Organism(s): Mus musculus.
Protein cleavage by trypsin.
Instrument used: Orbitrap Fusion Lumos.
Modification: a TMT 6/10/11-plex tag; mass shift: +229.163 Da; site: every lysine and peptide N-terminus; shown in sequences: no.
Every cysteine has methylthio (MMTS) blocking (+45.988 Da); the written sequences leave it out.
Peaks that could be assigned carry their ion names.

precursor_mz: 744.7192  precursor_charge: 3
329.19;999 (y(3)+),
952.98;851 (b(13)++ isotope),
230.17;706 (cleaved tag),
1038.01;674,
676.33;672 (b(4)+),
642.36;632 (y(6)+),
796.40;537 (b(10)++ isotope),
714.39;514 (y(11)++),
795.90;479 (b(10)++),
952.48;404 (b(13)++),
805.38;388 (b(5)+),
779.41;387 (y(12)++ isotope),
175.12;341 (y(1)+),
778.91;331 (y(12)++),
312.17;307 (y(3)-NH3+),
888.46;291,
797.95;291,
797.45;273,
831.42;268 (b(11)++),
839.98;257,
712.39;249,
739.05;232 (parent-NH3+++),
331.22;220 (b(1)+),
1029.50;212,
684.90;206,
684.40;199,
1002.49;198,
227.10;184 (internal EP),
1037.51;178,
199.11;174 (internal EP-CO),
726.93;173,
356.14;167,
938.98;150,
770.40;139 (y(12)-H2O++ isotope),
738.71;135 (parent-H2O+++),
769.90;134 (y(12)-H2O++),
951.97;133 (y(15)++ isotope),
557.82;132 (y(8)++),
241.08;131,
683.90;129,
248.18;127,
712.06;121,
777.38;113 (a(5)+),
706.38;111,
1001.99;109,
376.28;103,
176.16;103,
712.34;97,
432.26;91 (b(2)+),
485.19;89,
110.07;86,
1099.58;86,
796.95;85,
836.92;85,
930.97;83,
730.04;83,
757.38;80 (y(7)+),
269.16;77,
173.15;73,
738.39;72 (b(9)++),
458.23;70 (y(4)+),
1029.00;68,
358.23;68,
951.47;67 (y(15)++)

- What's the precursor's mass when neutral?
  Taking the proton mass 1.00728 off the m/z and then multiplying by 3 gives 2231.136 Da.

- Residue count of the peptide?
  Residue count: 16.

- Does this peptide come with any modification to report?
  Yes, report deamidation on Q13.

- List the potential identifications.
  TTEDEPSEKDALQ[Deamidated]PGR (prob. 99%)

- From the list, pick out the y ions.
  y1, y3, y4, y6, y7, y8, y11, y12 and y15.

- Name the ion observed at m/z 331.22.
  m/z: 331.22 | Ion: b(1)+ | Description: the first residue (T), charge 1+

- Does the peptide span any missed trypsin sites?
  n = 1; after K9.

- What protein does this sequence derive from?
  Fructose-1,6-bisphosphatase isozyme 2 (Fbp2, P70695), residues 143 to 158.